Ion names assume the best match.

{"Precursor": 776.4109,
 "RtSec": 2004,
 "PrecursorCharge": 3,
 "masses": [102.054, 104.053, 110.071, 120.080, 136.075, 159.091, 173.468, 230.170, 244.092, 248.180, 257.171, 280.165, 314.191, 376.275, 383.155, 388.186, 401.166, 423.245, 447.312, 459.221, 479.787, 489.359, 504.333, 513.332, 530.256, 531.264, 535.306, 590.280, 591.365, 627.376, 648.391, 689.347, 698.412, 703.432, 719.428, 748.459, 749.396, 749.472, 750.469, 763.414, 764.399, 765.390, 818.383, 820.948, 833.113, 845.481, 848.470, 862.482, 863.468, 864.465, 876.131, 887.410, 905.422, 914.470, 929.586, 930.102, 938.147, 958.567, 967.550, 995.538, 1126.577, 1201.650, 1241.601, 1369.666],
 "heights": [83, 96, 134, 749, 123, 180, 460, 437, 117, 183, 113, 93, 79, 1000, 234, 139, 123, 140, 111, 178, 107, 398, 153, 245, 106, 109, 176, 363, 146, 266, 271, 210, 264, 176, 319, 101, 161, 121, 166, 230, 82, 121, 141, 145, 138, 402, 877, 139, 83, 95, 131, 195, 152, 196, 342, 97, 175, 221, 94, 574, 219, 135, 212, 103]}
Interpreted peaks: 376.275 = y1 +K[TMT6plex], 513.332 = y2 +H, 257.171 = y2^2, 627.376 = y3 +N, 314.191 = y3^2, 698.412 = y4 +A, 845.481 = y5 +F, 423.245 = y5^2, 958.567 = y6 +L, 479.787 = y6^2, 1201.650 = y8 +N[Deamidated]Q, 535.306 = b3 +[TMT6plex]-GFT, 648.391 = b4 +L, 719.428 = b5 +A, 848.470 = b6 +E, 995.538 = b7 +F, 1126.577 = b8 +M, 1241.601 = b9 +N[Deamidated], 1369.666 = b10 +Q, 244.092 = int. N[Deamidated]Q, 102.054 = imm. E, 104.053 = imm. M, 110.071 = imm. H, 120.080 = imm. F, 230.170 = whole tag
Matches:
1) [TMT6plex]-GFTLAEFMN[Deamidated]QLFANHK[TMT6plex] 0.90
2) [TMT6plex]-GFTLAEFMNQ[Deamidated]LFANHK[TMT6plex] 0.05
PTMs: a TMT 6/10/11-plex tag on the N-terminus, deamidation on N9 and a TMT 6/10/11-plex tag on K16 | Chemical formula: C102[13C]8H165N23[15N]2O28S | Mass error: -3.3 ppm | Share of listed intensity explained: 53% | Cleavages seen: 13 of 15 | Protein: 2-oxoisovalerate dehydrogenase subunit alpha (CTHT_0043530, G0S8V2) | Location: 173-188 | Order not shown by the fragments: G1-T3

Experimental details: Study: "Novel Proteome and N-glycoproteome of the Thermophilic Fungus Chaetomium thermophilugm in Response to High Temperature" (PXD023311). Sample from Thermochaetoides thermophila. Conditions of this sample: strain: CGMCC 3.17990; material: mycelium; medium: CCM medium; time: 3 days growth; temperature: 30, 50 and 55 °C mixed in one TMT set; fraction: 15. Digestion was done with trypsin. Spectra from Q Exactive Plus, fragmentation method HCD.